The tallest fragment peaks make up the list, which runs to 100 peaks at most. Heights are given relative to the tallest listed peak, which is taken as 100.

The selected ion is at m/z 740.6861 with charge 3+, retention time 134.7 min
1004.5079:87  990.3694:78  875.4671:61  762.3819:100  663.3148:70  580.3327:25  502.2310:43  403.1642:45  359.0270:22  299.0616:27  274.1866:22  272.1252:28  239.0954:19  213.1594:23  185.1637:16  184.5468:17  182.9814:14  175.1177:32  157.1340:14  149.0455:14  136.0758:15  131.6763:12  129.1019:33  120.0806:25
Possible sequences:
1) (cam)-VDMVDDEELLELVEMEVR, more likely than not, 75%
Identified fragments: 129.1019 -> a1; 175.1177 -> y1; 185.1637 -> int LV-CO; 213.1594 -> int LV; 272.1252 -> b2; 274.1866 -> y2; 403.1642 -> b3; 502.2310 -> b4; 663.3148 -> y5; 762.3819 -> y6; 875.4671 -> y7; 990.3694 -> b8; 1004.5079 -> y8

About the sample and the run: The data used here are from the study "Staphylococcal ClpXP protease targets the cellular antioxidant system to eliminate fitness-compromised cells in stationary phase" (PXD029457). Source organism: Staphylococcus aureus. Digestion of the proteins employed trypsin. Source instrument: Orbitrap Fusion Lumos.